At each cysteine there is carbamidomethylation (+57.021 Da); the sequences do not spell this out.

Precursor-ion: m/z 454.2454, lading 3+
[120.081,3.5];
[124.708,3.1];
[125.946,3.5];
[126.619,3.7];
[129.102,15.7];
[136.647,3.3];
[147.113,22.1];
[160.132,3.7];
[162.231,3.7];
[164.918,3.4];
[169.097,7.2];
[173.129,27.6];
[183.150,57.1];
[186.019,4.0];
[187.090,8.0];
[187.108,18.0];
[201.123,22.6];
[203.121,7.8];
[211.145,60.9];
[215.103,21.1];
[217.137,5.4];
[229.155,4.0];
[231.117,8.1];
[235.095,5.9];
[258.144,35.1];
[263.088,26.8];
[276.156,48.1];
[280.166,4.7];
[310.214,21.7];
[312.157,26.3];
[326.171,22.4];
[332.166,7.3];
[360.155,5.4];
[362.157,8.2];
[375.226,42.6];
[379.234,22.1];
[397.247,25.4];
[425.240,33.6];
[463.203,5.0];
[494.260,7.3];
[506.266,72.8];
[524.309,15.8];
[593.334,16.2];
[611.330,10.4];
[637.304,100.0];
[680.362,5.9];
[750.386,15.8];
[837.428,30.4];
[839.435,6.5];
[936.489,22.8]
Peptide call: VDPLVSLMMVEK (confidence 99%)
Chemical formula: C60H105N13O18S2
Precursor error: +0.1 ppm
Matched intensity: 88%
Bonds covered: 10 of 11
Precursor neutral mass: 1359.714 Da
Order not shown by the fragments: V1-D2
Peaks accounted for: 129.102 -> y1-H2O, 147.113 -> y1, 173.129 -> int SL-CO, 183.150 -> int PL-CO, 187.108 -> a2, 201.123 -> int SL, 203.121 -> int MV-CO, 211.145 -> int PL, 215.103 -> b2, 231.117 -> int MV, 235.095 -> int MM-CO, 258.144 -> y2-H2O, 263.088 -> int MM, 276.156 -> y2, 310.214 -> int PLV, 312.157 -> b3, 326.171 -> int DPL, 332.166 -> int SLM, 362.157 -> int MMV, 375.226 -> y3, 397.247 -> a4, 425.240 -> b4, 463.203 -> int SLMM, 506.266 -> y4, 524.309 -> b5, 593.334 -> b6-H2O, 637.304 -> y5, 750.386 -> y6, 837.428 -> y7, 936.489 -> y8

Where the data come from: Species in the dataset: Spodoptera frugiperda and Trichoplusia ni. The sample: strain: High Five; material: cells; extract: tryptic peptides, high pH reversed-phase prefractionated; method: MaxQuant Andromeda peak list, HCD FTMS. Proteolytic enzyme: trypsin. Fragment m/z values are singly charged equivalents where a charge could be assigned, and as recorded otherwise.